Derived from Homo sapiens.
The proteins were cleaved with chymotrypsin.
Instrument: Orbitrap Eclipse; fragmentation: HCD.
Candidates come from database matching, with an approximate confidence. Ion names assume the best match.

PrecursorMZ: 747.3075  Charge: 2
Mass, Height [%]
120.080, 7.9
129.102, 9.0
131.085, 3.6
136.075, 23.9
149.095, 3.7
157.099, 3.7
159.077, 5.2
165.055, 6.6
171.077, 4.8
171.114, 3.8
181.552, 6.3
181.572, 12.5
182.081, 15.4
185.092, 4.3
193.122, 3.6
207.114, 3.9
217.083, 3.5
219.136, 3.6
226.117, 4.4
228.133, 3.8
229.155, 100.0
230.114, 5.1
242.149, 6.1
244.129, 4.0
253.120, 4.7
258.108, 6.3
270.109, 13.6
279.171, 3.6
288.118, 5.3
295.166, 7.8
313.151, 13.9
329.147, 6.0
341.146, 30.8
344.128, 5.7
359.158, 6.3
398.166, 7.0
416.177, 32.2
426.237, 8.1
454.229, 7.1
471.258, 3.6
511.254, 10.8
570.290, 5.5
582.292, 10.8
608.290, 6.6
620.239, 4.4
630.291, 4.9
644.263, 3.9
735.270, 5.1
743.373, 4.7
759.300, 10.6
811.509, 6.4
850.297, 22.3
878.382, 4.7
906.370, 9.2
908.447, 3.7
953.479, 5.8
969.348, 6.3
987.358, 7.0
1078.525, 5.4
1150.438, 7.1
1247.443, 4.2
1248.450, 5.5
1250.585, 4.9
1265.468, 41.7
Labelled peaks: 229.16 y2 +PL | 416.18 b3 +MFH | 644.26 b5 +PM | 759.30 b6 +D | 906.37 b7 +F | 1150.44 b9 +ED | 1265.47 b10 +D | 398.17 b3-H2O | 1247.44 b10-H2O | 344.13 internal PMD | 620.24 internal PMDFE | 735.27 internal PMDFED | 120.08 imm F | 1248.45 b10-H2O isotope
Likeliest peptide: MFHPMDFEDDPL
Chance of being right: 0.99
Modified residues: none
Monoisotopic mass: 1492.6003 Da
Precursor mass error: +0.1 ppm
Bonds covered: 6 of 11
Organism: Homo sapiens
Peptide ends: one end was not made by the enzyme
Order taken from the database: M1-H3, P4-M5, E8-D9, P11-L12